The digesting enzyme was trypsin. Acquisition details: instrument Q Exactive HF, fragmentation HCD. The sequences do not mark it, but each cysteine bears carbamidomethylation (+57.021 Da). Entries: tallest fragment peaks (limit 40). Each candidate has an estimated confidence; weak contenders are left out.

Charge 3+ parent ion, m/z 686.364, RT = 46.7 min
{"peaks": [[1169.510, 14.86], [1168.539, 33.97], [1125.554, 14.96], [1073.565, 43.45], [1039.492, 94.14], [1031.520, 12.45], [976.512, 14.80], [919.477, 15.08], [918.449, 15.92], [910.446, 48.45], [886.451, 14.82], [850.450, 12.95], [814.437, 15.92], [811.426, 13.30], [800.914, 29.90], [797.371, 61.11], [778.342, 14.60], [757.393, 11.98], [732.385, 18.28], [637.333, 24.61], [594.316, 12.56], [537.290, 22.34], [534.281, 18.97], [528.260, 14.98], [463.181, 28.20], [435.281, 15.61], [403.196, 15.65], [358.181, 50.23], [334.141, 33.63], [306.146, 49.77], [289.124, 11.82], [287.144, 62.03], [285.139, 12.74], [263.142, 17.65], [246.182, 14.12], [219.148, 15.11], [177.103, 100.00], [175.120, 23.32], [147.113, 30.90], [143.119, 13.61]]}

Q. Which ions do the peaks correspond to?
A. 287.144 b(2), 358.181 b(3), 1073.565 y(10), 147.113 y(1), 800.914 y(14)²⁺, 537.290 y(10)²⁺, 732.385 y(13)²⁺, 528.260 int HFDK, 976.512 y(9), 246.182 y(2), 850.450 y(15)²⁺, 594.316 b(5)

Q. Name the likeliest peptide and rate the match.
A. {"(ac)-MLAVHFDKPGGPENLYVK": "99%"}

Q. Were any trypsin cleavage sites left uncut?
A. No missed sites.

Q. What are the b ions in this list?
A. b2, b3 and b5.

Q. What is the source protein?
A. Quinone oxidoreductase PIG3 (TP53I3, Q53FA7), residues 1 to 18.